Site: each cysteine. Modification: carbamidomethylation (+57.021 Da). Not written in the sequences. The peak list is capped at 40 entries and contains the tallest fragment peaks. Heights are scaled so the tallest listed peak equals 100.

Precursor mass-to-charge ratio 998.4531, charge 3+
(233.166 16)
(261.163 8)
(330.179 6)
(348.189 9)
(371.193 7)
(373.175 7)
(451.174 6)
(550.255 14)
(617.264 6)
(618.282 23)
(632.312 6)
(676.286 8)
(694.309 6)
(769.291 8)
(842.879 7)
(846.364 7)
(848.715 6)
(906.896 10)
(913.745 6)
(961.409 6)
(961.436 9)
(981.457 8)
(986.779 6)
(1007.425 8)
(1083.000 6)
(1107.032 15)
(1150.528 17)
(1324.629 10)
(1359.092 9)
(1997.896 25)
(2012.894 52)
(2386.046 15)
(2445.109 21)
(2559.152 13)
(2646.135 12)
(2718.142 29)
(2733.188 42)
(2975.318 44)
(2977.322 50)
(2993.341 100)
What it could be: unidentified
Observed mass: 2992.337 Da

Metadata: Washes in PBS with protease inhibitors; SDS lysis, TCEP reduction, chloroacetamide alkylation, S-Trap trypsin digestion; nano-LC on Aurora C18 column, 70-min gradient; timsTOF Pro positive-mode DDA-PASEF. The digest was prepared with trypsin. Mass spectrometer: timsTOF Pro.